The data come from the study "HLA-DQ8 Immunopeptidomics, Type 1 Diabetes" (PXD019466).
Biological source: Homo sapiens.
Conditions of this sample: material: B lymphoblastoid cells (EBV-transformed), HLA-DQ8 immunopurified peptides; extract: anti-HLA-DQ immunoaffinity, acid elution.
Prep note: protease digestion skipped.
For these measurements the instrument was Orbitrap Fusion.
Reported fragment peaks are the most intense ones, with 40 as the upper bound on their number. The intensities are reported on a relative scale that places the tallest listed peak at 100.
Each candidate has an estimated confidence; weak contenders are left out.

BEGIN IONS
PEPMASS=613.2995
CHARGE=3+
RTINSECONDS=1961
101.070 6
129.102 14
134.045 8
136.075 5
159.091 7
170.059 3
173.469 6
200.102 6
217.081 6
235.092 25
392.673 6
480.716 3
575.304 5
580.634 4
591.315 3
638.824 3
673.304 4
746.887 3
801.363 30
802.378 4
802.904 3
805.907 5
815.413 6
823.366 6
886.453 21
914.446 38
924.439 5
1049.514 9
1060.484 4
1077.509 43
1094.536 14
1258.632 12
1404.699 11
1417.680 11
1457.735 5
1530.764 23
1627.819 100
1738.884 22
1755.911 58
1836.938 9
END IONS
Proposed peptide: WDRNTQIYKAQAQTD [99%]
Share of listed intensity explained: 45%; Bonds covered: 8 of 14; Protein: HLA class I histocompatibility antigen, B alpha chain (HLA-B, P01889); Residues: 84-98; Species: Homo sapiens
Identified fragments:
101.07 → immonium Q
134.05 → y1
136.08 → immonium Y
159.09 → immonium W
217.08 → y2-H2O
235.09 → y2
392.67 → b6-NH3²⁺
638.82 → b10²⁺
673.30 → b5
801.36 → b6
886.45 → a7
914.45 → b7
924.44 → y8
1049.51 → a8
1060.48 → b8-NH3
1077.51 → b8
1258.63 → b10-H2O
1404.70 → b11
1457.74 → b12-H2O